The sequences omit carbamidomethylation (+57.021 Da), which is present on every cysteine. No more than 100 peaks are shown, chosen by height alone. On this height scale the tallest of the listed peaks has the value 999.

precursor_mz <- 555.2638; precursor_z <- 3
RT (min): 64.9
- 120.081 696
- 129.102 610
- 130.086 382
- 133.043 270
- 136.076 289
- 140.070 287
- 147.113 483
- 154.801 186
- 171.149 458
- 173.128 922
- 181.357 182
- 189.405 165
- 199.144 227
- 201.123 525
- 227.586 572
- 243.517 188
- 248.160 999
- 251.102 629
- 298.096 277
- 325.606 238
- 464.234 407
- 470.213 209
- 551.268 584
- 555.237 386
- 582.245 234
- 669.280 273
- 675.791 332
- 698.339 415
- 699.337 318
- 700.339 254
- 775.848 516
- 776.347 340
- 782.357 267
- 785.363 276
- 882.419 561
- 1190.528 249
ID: ISLCHGNPSFSSETK - 99%
Calculated monoisotopic mass: 1662.7672 Da | Explained intensity: 66% | Bond coverage: 10 of 14 | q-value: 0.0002 | Protein's organism: Rattus norvegicus | Neutral mass: 1662.770 Da | Stretches of unproven order: C4-N7, S12-E13
What each peak is: 120.08 immonium F, 129.10 y1-H2O, 130.09 y1-NH3, 133.04 immonium C(cam), 147.11 y1, 173.13 a2, 201.12 b2, 248.16 y2, 298.10 internal-CH, 464.23 y4, 551.27 y5, 675.79 y12²⁺, 698.34 y6, 699.34 y6+i, 700.34 y6+2i, 775.85 y14²⁺, 776.35 y14²⁺+i, 782.36 b7, 785.36 y7, 882.42 y8

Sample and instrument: Source organism: Rattus norvegicus. CSF EVs isolated by size-exclusion columns, lysed in RIPA, chloroform/methanol precipitated, reduced, alkylated, trypsin digested, C18 desalted; nanoLC-MS/MS on Q Exactive HF-X with HCD, label-free quantitation, triplicate injections. Recorded for this sample: strain: Wistar; material: cerebrospinal fluid extracellular vesicles; extract: size-exclusion EV isolation, RIPA lysis, tryptic digest. The digest was prepared with trypsin. Instrument | Q Exactive HF-X.